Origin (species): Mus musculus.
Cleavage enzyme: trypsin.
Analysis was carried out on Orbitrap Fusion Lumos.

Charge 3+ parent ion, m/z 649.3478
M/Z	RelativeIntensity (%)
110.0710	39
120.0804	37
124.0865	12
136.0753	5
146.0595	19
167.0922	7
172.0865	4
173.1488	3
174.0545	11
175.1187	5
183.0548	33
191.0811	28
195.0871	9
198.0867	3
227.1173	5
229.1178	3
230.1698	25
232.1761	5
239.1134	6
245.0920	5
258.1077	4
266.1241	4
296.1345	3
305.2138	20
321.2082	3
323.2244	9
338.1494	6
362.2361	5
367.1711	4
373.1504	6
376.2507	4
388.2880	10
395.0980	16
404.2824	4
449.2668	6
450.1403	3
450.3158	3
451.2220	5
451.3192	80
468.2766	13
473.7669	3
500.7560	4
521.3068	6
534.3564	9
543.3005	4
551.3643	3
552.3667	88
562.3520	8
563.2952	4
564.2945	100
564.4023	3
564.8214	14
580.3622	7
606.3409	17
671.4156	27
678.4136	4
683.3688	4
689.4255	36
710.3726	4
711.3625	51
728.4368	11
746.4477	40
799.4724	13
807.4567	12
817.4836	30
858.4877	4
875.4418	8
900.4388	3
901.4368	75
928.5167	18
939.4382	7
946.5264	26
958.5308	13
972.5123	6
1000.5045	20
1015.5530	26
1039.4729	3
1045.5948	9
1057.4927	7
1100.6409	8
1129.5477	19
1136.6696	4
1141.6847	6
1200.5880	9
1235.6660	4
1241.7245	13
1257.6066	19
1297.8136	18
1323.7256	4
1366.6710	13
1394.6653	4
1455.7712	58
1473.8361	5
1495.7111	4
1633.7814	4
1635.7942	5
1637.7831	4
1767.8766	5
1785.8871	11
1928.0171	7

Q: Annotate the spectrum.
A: 451.3192 -> y1 +K[TMTpro] | 552.3667 -> y2 +T | 689.4255 -> y3 +H | 746.4477 -> y4 +G | 817.4836 -> y5 +A | 946.5264 -> y6 +E | 473.7669 -> y6²⁺ | 1045.5948 -> y7 +V | 1235.6660 -> y8 +W[Trp->Kynurenin] | 362.2361 -> b1 +[TMTpro]-G | 449.2668 -> b2 +S | 564.2945 -> b3 +D | 711.3625 -> b4 +F | 901.4368 -> b5 +W[Trp->Kynurenin] | 1000.5045 -> b6 +V | 1129.5477 -> b7 +E | 1200.5880 -> b8 +A | 1257.6066 -> b9 +G | 1394.6653 -> b10 +H | 1495.7111 -> b11 +T | 534.3564 -> y2-H2O | 671.4156 -> y3-H2O | 728.4368 -> y4-H2O | 799.4724 -> y5-H2O | 928.5167 -> y6-H2O | 683.3688 -> a4 | 972.5123 -> a6 | 1366.6710 -> a10 | 167.0922 -> int. GH-CO | 195.0871 -> int. GH | 229.1178 -> int. VE | 239.1134 -> int. HT | 258.1077 -> int. EAG | 266.1241 -> int. AGH | 296.1345 -> int. GHT | 338.1494 -> int. FW[Trp->Kynurenin] | 367.1711 -> int. AGHT | 110.0710 -> imm. H | 120.0804 -> imm. F | 305.2138 -> cleaved tag

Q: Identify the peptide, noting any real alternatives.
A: [TMTpro]-GSDFW[Trp->Kynurenin]VEAGHTK[TMTpro]
Estimated confidence: 0.90

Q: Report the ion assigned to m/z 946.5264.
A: m/z 946.5264 is labelled y6, which refers to the last 6 residues (EAGHTK), charge 1+.

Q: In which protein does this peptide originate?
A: Titin (Ttn, A2ASS6), residues 30377 to 30388.

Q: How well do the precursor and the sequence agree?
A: m/z calculated: 649.3470. Resulting error: +1.3 ppm.

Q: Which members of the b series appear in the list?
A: b1, b2, b3, b4, b5, b6, b7, b8, b9, b10 and b11.